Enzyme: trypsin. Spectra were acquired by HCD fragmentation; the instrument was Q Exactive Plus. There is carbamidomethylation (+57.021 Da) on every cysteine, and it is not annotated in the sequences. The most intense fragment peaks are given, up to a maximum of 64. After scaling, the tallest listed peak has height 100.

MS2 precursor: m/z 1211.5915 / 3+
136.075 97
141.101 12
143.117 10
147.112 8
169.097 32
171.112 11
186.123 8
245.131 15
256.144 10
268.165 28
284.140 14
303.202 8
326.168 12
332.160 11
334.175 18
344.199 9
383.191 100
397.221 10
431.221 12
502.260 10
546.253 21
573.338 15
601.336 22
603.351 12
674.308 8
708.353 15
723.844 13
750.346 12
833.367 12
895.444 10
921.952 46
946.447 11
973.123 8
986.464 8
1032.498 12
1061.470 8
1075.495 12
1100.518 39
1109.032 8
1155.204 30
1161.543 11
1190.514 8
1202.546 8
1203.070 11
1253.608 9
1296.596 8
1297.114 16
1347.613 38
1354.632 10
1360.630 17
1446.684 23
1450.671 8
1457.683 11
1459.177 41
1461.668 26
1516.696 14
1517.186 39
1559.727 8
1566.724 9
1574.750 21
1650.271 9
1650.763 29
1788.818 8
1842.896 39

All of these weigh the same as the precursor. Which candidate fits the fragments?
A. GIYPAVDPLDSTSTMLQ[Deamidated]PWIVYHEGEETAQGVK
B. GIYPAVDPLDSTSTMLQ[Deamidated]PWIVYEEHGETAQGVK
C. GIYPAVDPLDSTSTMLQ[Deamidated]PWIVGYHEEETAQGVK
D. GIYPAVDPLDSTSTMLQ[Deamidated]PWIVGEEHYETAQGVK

GIYPAVDPLDSTSTMLQ[Deamidated]PWIVGEEHYETAQGVK, option D. The matched b and y ions number 19 for A, 19 for B, 19 for C and 22 for D.

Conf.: 95%
Matched peaks: 136.075 = imm Y, 141.101 = int(PA-CO), 143.117 = a2, 147.112 = y1, 169.097 = int(PA), 171.112 = b2, 245.131 = int(ML), 256.144 = int(PW-CO), 268.165 = int(PAV), 284.140 = int(PW), 303.202 = y3, 326.168 = int(DPL), 332.160 = int(YPA), 334.175 = b3, 383.191 = int(PAVD), 397.221 = int(PWI), 431.221 = b4, 502.260 = b5, 573.338 = a6, 601.336 = b6, 603.351 = y6, 674.308 = y12++, 723.844 = y13++, 895.444 = y8, 921.952 = y16++, 986.464 = y17++, 1032.498 = y9, 1100.518 = y30+++, 1161.543 = y10, 1296.596 = y23++, 1347.613 = y12, 1360.630 = b25-H2O++, 1446.684 = y13, 1450.671 = y26-NH3++, 1459.177 = y26++, 1516.696 = y27++, 1517.186 = y27++ isotope, 1650.271 = y30++, 1650.763 = y30++ isotope, 1842.896 = y16